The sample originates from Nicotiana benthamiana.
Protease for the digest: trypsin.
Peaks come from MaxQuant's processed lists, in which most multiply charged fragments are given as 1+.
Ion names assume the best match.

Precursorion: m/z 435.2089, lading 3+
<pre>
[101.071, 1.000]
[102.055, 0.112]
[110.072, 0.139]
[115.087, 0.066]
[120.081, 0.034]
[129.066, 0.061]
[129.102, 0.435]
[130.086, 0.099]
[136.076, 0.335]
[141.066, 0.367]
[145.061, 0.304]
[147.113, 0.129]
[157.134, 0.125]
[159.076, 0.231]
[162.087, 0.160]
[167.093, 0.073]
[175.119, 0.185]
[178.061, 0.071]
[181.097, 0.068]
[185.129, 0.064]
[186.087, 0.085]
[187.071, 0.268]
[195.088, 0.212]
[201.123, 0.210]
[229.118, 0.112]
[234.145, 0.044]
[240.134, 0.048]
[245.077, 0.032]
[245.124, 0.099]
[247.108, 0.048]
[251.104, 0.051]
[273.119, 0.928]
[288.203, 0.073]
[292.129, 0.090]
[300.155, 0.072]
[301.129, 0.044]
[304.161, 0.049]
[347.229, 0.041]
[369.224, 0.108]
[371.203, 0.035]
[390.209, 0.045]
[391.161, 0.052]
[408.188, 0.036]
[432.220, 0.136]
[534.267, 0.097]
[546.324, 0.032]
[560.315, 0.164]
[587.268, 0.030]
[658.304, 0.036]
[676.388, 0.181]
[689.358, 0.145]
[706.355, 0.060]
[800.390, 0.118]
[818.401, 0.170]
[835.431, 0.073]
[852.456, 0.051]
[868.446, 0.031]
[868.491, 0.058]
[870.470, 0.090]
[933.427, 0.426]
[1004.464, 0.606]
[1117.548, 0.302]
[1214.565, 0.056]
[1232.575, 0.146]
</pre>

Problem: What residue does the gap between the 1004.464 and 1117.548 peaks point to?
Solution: Spacing 113.084 -> leucine or isoleucine (L/I), residue mass 113.084.

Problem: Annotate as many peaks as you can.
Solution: 101.071 [imm Q]; 102.055 [imm E]; 159.076 [a2+]; 175.119 [y1+]; 187.071 [b2+]; 300.155 [b3+]; 304.161 [y2+]; 432.220 [y3+]; 560.315 [y4+]; 689.358 [y5+]; 800.390 [y6-H2O+]; 818.401 [y6+]; 933.427 [y7+]; 1004.464 [y8+]; 1117.548 [y9+]; 1214.565 [y10-H2O+]; 1232.575 [y10+]

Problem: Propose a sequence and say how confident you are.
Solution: ADLADEEKQER [very strong, 99%]

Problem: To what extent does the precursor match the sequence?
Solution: m/z calculated: 435.2090. Resulting error: -0.2 ppm.